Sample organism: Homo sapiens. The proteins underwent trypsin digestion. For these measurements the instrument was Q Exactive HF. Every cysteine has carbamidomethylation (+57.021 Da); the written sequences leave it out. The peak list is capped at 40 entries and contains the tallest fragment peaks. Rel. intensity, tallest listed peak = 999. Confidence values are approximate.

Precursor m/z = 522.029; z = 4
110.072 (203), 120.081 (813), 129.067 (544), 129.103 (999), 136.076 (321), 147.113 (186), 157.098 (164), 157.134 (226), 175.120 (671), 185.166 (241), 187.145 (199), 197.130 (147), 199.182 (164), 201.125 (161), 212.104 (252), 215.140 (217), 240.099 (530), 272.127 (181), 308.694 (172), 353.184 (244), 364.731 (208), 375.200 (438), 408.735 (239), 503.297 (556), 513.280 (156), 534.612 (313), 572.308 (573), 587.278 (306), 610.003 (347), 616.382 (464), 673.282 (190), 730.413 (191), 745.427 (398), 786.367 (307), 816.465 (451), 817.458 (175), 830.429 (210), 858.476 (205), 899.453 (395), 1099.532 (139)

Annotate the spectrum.
175.120  y1
375.200  y3
503.297  y4
616.382  y5
308.694  y5++
745.427  y6
816.465  y7
408.735  y7++
534.612  y13+++
572.308  y14+++
610.003  y15+++
240.099  b2-H2O
353.184  b3-H2O

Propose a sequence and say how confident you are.
EQLLEREEEIAELKAER
Estimated confidence: 99%

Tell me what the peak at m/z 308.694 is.
m/z: 308.694 | Ion: y5++ | Description: the last 5 residues (LKAER), charge 2+